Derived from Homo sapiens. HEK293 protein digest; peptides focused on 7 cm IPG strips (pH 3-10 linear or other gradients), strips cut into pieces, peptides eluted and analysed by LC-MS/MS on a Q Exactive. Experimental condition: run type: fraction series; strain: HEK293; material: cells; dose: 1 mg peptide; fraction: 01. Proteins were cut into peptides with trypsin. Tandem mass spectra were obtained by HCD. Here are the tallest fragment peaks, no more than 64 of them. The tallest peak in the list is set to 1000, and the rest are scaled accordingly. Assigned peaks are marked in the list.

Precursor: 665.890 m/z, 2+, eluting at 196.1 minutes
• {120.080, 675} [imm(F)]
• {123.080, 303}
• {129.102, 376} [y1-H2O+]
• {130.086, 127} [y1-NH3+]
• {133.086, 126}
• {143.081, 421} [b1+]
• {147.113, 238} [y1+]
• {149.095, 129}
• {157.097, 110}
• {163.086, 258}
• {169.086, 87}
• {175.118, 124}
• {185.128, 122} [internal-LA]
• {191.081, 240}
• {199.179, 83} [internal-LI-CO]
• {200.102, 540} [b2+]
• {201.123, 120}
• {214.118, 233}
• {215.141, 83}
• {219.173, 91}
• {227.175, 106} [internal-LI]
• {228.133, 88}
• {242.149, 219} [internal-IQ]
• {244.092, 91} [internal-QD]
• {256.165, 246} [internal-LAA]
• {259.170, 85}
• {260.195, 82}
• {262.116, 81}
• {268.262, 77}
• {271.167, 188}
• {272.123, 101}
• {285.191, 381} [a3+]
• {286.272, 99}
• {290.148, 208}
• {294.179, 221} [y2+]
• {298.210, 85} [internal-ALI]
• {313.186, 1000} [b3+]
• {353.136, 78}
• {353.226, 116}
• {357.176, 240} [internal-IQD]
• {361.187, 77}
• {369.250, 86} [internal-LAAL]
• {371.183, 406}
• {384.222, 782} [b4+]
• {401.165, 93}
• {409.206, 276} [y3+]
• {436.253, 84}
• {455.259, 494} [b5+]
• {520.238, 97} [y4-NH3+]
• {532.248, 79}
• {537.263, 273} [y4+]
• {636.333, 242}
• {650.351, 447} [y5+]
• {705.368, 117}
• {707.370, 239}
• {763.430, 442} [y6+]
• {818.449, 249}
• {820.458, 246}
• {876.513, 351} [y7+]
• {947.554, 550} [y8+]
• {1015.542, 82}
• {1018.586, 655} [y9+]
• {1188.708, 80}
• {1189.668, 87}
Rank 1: [Carbamyl]-VGLAALIIQDFK
Confidence in the match: almost certain
Mods: carbamylation on the N-terminus
Monoisotopic mass: 1329.7656 Da
Bond coverage: 11 of 11
Protein's organism: Homo sapiens
Stretches of unproven order: none